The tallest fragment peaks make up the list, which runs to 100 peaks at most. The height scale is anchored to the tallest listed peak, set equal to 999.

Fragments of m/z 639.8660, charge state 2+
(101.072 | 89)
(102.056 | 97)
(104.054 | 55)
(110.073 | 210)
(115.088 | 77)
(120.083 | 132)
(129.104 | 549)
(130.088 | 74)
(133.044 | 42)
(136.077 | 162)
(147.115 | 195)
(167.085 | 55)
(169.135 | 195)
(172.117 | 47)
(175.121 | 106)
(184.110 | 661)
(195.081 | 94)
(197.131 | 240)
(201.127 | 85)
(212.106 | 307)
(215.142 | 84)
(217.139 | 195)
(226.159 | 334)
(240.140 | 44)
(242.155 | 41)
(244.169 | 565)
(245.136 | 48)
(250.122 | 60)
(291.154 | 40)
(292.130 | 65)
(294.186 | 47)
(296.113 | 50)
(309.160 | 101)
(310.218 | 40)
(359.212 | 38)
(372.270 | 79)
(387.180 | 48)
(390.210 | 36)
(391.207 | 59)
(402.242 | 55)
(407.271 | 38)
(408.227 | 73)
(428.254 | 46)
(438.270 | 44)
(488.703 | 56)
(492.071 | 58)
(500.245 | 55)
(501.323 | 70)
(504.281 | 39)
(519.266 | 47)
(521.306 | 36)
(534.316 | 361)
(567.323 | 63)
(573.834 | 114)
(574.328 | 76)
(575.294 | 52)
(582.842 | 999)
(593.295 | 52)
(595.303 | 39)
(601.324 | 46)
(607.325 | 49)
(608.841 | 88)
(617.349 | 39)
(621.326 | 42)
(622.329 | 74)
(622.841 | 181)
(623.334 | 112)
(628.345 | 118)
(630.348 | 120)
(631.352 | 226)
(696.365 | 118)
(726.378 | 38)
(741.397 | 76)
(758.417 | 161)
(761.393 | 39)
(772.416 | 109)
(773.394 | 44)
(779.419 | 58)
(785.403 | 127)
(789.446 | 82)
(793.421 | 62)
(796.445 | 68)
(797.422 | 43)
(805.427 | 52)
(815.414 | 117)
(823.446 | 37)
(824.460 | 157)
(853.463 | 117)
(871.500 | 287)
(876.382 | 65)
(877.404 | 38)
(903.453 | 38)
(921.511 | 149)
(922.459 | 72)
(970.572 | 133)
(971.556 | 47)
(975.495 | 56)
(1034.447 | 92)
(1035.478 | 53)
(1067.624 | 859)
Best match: NPPVIQEEKPK, probability 0.99
PTMs: none | Mass error: +15.2 ppm | Share of listed intensity explained: 61% | Bond coverage: 9 of 10 | Protein match: Protein disulfide-isomerase A3 (PDIA3, P30101) | Protein positions: 486-496 | Taxon: Homo sapiens | Measured neutral mass: 1277.717 Da
Ions assigned:
imm Q 101.072
imm E 102.056
y1-H2O 129.104
y1-NH3 130.088
y1 147.115
int(PV-CO) 169.135
a2 184.110
b2-NH3 195.081
int(PV) 197.131
b2 212.106
y2-H2O 226.159
int(IQ) 242.155
y2 244.169
b3-NH3 292.130
int(PPV) 294.186
b3 309.160
int(PVI) 310.218
y3 372.270
b4-NH3 391.207
int(PPVI) 407.271
b4 408.227
int(IQEE) 500.245
y9++ 534.316
int(PVIQE) 567.323
y10-H2O++ 573.834
y10-NH3++ 574.328
y10++ 582.842
y5 630.348
p-NH3++ 631.352
int(PVIQEE) 696.365
y6 758.417
b7-NH3 761.393
y7 871.500
y8 970.572
y9 1067.624

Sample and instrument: The sample was obtained from Homo sapiens. The sample: strain: HK-2; material: cells; treatment: sodium oxalate. The proteins underwent trypsin digestion. Precursors were fragmented using HCD; instrument: Q Exactive.